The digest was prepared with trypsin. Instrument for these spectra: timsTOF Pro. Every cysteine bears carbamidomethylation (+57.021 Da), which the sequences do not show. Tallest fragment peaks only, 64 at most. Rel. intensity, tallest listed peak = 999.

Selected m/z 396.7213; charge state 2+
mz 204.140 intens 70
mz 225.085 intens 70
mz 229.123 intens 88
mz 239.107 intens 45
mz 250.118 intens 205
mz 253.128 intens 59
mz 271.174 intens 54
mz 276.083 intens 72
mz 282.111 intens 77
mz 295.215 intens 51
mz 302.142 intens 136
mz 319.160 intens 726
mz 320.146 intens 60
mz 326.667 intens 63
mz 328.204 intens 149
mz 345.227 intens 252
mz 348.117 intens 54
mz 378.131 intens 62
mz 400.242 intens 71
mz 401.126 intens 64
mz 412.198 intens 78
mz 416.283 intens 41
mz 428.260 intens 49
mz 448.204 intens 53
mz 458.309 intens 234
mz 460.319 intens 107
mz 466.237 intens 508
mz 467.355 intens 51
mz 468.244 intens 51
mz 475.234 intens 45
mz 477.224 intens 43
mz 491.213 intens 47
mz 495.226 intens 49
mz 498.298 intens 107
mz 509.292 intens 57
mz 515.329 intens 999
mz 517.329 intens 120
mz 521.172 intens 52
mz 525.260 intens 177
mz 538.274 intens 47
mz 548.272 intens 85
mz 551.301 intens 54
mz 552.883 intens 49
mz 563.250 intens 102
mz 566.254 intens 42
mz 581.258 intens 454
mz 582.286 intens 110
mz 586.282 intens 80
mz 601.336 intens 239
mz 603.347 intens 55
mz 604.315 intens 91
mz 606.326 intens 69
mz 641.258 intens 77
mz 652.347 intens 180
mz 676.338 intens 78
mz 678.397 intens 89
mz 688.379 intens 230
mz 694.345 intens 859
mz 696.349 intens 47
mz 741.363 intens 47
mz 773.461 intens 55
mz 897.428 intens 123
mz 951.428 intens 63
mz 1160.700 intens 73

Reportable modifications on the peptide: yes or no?
No, none.

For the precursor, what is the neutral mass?
The calculation (m/z − 1.00728) × 2 returns 791.428 Da.

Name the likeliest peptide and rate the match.
NYGLGIR (confidence 0.98)

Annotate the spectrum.
a2 (250.118) | y2-NH3 (271.174) | y3-NH3 (328.204) | y3 (345.227) | y4 (458.309) | y5-NH3 (498.298) | y5 (515.329) | y6 (678.397)